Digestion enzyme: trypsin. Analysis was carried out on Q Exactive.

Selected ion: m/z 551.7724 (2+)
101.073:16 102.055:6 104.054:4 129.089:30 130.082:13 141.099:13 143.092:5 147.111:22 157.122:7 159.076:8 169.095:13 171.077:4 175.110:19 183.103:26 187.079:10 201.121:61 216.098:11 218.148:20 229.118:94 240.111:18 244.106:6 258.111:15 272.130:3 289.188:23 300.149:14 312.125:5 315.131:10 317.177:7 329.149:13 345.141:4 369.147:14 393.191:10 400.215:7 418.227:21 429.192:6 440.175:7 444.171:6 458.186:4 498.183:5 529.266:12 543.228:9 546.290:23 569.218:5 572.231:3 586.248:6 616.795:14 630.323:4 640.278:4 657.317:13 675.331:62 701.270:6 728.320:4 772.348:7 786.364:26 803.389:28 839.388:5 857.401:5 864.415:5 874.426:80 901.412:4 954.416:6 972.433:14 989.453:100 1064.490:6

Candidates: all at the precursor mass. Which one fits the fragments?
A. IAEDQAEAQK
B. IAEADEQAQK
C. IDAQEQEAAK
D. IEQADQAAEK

(C)
Per candidate, the matched b and y ions number 4 for A, 2 for B, 10 for C and 4 for D.

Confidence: 99%
Ion assignments: {"y9": 989.453, "b2": 229.118, "y8": 874.426, "y6": 675.331, "a2": 201.121, "y7": 803.389, "y7-NH3": 786.364, "y5": 546.290, "y3": 289.188, "y1": 147.111, "y4": 418.227, "y2": 218.148, "QE internal": 258.111, "y9-NH3": 972.433, "y6-H2O": 657.317, "y5-NH3": 529.266, "y7-H2O^2+": 393.191, "DAQ internal": 315.131, "y4-H2O": 400.215, "DAQE internal": 444.171, "Imm-E": 102.055, "y8-NH3": 857.401, "EQEA internal": 458.186}